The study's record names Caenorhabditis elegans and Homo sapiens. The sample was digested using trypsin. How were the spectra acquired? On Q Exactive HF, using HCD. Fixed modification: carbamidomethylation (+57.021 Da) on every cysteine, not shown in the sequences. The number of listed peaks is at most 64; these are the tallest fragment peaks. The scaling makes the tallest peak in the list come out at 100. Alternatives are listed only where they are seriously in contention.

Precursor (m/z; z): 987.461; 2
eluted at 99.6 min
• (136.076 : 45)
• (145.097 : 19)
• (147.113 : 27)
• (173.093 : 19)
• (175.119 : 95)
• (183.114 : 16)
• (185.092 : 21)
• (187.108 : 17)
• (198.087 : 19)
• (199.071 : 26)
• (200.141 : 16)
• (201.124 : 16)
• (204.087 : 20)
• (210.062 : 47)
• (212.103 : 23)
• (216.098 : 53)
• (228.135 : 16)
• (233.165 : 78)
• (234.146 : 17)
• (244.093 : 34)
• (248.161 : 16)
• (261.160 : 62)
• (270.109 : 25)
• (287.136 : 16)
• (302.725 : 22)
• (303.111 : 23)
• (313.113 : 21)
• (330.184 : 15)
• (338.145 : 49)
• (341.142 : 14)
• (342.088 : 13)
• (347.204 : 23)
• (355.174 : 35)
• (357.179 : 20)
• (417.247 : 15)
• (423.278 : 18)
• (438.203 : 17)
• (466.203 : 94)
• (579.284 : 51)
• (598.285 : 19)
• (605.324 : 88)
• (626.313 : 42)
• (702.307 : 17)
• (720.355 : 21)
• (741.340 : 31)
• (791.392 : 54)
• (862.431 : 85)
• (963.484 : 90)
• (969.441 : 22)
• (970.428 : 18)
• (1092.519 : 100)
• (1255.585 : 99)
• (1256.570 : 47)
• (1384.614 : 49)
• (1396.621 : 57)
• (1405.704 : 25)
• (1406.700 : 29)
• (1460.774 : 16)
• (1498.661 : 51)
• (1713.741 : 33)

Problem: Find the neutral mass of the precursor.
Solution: The m/z less the proton mass (1.00728), all multiplied by 2, is 1972.907 Da.

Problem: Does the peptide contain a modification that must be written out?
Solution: No.

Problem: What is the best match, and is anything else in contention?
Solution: IFSQNEYETAADSTLER
Match confidence: very strong

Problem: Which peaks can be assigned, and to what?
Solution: {"136.076": "imm Y", "145.097": "internal TA-CO", "173.093": "internal TA", "175.119": "y1", "198.087": "internal SQ-H2O", "216.098": "internal SQ", "233.165": "a2", "244.093": "internal NE", "261.160": "b2", "287.136": "y2-NH3", "330.184": "b3-H2O", "417.247": "y3", "605.324": "y5", "702.307": "b6-NH3", "720.355": "y6", "791.392": "y7", "862.431": "y8", "963.484": "y9", "1092.519": "y10", "1255.585": "y11", "1384.614": "y12", "1498.661": "y13", "1713.741": "y15"}

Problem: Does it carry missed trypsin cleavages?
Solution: None present.